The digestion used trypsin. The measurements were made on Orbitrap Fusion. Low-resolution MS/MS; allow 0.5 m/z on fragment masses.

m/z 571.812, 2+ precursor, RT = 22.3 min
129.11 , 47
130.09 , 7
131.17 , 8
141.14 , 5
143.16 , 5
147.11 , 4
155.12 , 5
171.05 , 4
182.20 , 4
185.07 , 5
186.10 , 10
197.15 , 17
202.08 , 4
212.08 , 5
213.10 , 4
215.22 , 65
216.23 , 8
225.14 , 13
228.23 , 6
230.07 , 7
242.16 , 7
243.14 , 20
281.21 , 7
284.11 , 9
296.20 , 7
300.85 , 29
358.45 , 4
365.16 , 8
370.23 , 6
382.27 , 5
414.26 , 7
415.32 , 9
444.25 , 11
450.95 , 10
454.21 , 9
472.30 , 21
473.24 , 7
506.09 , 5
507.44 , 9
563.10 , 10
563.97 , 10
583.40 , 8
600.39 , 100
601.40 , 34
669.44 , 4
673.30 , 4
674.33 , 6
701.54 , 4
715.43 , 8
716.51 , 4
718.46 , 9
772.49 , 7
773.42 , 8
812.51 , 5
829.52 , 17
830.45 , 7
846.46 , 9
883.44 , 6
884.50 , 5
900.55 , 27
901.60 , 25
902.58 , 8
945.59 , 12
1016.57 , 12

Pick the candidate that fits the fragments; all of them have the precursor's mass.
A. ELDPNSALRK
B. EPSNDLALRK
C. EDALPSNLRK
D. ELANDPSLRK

D fits best. Matches (b and y ions) = 6 for A, 8 for B, 3 for C and 11 for D.

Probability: 0.99
Marked peaks: 147.11 = y1; 600.39 = y5; 300.85 = y5(2+); 715.43 = y6; 358.45 = y6(2+); 829.52 = y7; 415.32 = y7(2+); 900.55 = y8; 450.95 = y8(2+); 507.44 = y9(2+); 243.14 = b2; 129.11 = y1-18; 583.40 = y5-17; 883.44 = y8-17; 225.14 = b2-18; 296.20 = b3-18; 215.22 = a2; 563.10 = precursor-18(2+); 601.40 = y5 isotope; 716.51 = y6 isotope; 830.45 = y7 isotope